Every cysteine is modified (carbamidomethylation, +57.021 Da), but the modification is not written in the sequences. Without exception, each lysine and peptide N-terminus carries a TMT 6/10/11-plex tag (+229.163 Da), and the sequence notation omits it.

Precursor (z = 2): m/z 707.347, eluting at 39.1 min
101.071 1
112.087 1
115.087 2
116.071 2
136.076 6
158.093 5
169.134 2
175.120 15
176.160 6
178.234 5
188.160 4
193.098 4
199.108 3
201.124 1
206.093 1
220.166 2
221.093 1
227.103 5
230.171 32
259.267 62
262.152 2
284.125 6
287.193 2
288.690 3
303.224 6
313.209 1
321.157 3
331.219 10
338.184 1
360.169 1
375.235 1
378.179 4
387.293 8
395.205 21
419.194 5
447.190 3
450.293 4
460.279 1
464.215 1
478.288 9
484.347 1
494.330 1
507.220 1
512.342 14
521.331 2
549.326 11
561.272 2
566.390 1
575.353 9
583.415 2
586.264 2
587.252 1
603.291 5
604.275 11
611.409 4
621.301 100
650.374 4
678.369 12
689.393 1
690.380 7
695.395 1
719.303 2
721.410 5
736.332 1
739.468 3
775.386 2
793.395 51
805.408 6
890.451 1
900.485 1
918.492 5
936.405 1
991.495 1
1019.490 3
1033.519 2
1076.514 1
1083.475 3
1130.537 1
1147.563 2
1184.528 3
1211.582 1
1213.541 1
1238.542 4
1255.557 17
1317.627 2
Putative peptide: TFAEDPEGYR, 99%
Mods: only the fixed ones
Formula: C60[13C]4H93N14[15N]O21
Monoisotopic mass: 1412.6775 Da
Explained intensity: 63%
Cleavages seen: 9 of 9
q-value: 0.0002
Protein's organism: Bacillus subtilis
Residues whose order the peaks leave open: none
Peak annotations: 175.120 [y1] | 338.184 [y2] | 395.205 [y3] | 621.301 [y5] | 736.332 [y6] | 936.405 [y8] | 1083.475 [y9] | 331.219 [b1] | 478.288 [b2] | 549.326 [b3] | 678.369 [b4] | 793.395 [b5] | 890.451 [b6] | 1019.490 [b7] | 1076.514 [b8] | 158.093 [y1-NH3] | 321.157 [y2-NH3] | 378.179 [y3-NH3] | 507.220 [y4-NH3] | 603.291 [y5-H2O] | 604.275 [y5-NH3] | 719.303 [y6-NH3] | 460.279 [b2-H2O] | 775.386 [b5-H2O] | 303.224 [a1] | 450.293 [a2] | 521.331 [a3] | 650.374 [a4] | 991.495 [a7] | 193.098 [int GY-CO] | 199.108 [int PE-CO] | 221.093 [int GY] | 227.103 [int PE] | 284.125 [int PEG] | 447.190 [int PEGY] | 112.087 [R-NH3 immonium] | 136.076 [Y immonium] | 230.171 [intact tag]

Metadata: Sampled organism(s): Bacillus subtilis PY79. Sample details: strain: PY79; material: mature spores; extract: high pH reversed-phase peptide fraction; fraction: 1. Digestion protease: trypsin. Mass spectrometer: Orbitrap Fusion.